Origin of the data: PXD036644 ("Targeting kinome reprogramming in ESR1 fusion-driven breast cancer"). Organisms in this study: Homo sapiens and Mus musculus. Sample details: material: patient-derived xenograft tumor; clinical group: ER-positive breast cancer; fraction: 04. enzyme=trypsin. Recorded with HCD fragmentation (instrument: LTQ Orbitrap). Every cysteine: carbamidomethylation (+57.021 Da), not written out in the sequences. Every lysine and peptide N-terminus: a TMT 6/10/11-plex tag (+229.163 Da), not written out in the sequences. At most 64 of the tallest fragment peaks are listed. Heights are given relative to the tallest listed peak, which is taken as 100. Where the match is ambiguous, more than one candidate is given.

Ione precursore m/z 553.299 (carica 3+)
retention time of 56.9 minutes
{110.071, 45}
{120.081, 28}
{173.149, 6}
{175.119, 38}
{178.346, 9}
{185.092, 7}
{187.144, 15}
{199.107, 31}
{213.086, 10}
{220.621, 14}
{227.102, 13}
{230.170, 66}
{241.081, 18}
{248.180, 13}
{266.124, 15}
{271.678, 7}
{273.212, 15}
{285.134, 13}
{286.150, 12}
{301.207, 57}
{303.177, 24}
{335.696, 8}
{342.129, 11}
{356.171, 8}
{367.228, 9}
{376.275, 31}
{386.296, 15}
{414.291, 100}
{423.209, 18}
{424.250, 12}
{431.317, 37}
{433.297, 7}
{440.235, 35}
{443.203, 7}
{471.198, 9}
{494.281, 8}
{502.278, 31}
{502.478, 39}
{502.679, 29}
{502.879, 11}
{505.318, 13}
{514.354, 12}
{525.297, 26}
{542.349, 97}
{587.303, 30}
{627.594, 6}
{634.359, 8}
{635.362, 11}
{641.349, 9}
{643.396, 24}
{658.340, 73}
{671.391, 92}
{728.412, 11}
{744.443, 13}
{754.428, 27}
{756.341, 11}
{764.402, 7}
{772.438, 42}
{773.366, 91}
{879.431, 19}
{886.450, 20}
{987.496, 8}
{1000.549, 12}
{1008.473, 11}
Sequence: ALQETIDAFHQR
Estimated confidence: almost certain
Elemental formula: C70[13C]4H117N20[15N]O22; Share of listed intensity explained: 68%; Taxon: Homo sapiens; Precursor neutral mass: 1656.875 Da; Order taken from the database: none
Explained peaks: 110.071 -> immonium H | 120.081 -> immonium F | 175.119 -> y1 | 220.621 -> y3(2+) | 230.170 -> whole tag | 266.124 -> internal HQ | 273.212 -> a1 | 285.134 -> internal FH | 286.150 -> y2-NH3 | 301.207 -> b1 | 303.177 -> y2 | 356.171 -> internal AFH | 386.296 -> a2 | 414.291 -> b2 | 423.209 -> y3-NH3 | 440.235 -> y3 | 471.198 -> internal DAFH | 514.354 -> a3 | 542.349 -> b3 | 587.303 -> y4 | 643.396 -> a4 | 658.340 -> y5 | 671.391 -> b4 | 744.443 -> a5 | 754.428 -> b5-H2O | 756.341 -> y6-NH3 | 772.438 -> b5 | 773.366 -> y6 | 886.450 -> y7 | 987.496 -> y8 | 1000.549 -> b7